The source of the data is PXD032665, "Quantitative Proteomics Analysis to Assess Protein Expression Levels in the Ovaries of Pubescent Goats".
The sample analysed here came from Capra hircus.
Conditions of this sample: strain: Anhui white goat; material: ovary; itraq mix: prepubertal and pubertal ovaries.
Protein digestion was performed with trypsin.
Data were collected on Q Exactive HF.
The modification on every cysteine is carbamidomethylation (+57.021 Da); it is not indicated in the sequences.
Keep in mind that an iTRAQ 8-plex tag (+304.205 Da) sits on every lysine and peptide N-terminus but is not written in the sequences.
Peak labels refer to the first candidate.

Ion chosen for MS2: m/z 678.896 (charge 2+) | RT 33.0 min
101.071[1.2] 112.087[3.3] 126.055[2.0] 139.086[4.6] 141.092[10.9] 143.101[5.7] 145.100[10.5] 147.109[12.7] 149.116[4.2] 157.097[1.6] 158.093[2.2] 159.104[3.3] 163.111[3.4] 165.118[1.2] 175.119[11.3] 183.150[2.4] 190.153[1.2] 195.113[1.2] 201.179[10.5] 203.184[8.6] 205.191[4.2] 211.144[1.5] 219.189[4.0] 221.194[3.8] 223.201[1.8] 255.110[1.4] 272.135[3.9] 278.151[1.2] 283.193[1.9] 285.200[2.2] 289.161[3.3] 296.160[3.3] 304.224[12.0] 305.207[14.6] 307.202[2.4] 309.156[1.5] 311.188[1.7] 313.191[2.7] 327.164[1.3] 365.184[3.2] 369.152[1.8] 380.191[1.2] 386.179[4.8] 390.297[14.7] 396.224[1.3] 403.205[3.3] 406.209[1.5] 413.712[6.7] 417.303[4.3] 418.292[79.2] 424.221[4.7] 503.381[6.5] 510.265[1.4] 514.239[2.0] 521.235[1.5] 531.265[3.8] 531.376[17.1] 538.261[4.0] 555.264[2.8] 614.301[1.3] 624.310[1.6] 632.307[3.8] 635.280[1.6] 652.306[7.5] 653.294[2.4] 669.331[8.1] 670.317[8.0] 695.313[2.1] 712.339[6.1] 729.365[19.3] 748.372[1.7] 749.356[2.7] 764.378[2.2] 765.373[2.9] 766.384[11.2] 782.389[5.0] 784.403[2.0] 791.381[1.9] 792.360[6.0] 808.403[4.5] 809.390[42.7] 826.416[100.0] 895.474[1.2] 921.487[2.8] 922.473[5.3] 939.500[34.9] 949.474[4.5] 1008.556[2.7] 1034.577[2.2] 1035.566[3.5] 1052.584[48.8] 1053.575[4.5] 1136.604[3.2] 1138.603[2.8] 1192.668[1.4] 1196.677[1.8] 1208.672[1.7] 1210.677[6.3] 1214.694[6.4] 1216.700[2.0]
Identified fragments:
- y1, 175.119
- y2, 289.161
- y3, 403.205
- y4, 531.265
- y5, 632.307
- y6, 729.365
- y6++, 365.184
- y7, 826.416
- y7++, 413.712
- y8, 939.500
- b1, 418.292
- b2, 531.376
- y1-NH3, 158.093
- y2-NH3, 272.135
- y3-NH3, 386.179
- y4-NH3, 514.239
- y5-H2O, 614.301
- y6-NH3, 712.339
- y7-H2O, 808.403
- y7-NH3, 809.390
- y8-H2O, 921.487
- y8-NH3, 922.473
- a1, 390.297
- a2, 503.381
- internal-LP-CO, 183.150
- internal-PP, 195.113
- internal-LP, 211.144
- internal-PPT-H2O, 278.151
- internal-PPT, 296.160
- internal-PTQ-H2O, 309.156
- internal-PTQ, 327.164
- internal-PPTQ, 424.221
- internal-PPTQN, 538.261
- internal-PPTQNN, 652.306
- Imm-Q, 101.071
- Imm-R-NH3, 112.087
Top candidate: LLPPTQNNR (99%)
Modified residues: only the fixed ones | Calculated monoisotopic mass: 1355.7828 Da | Share of listed intensity explained: 58% | Observed mass: 1355.777 Da